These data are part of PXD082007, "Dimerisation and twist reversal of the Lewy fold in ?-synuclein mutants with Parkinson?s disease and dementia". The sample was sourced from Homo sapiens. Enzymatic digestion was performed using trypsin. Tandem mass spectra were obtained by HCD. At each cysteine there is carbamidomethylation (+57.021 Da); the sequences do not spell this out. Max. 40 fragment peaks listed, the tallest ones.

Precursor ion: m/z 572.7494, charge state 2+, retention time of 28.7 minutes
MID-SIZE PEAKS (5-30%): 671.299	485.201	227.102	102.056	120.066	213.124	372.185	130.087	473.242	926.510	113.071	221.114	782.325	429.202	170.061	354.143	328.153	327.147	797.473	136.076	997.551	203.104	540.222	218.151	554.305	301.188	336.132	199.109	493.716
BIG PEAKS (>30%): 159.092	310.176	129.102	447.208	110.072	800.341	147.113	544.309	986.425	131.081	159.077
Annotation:
ion	m/z
y_1 +T	120.066
y_2 +T	221.114
y_4 +PE	447.208
y_6 +SH	671.299
y_7 +E	800.341
y_8 +W	986.425
y_8++	493.716
b_2 +GT	159.077
y_1-H2O	102.056
y_2-H2O	203.104
y_4-H2O	429.202
y_7-H2O	782.325
b_3-H2O	327.147
a_2	131.081
internal-PE-CO	199.109
internal-PE	227.102
internal-PET	328.153
internal-ESH-H2O	336.132
internal-ESH	354.143
internal-WESH	540.222
imm H	110.072
imm W	159.092
Proposed peptides:
#1 GTWESHPETT (prob. 99%)
Mods: none | Formula: C49H69N13O19 | Precursor error: +0.9 ppm | Intensity explained: 56% | Bonds covered: 6 of 9 | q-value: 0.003 | Source protein: Guanine nucleotide-binding protein-like 1 (GNL1, P36915) | Residues: 528-537 | Species: Homo sapiens | Observed mass: 1143.484 Da | Peptide ends: one end was not made by the enzyme | Order taken from the database: G1-T2, S5-H6, P7-E8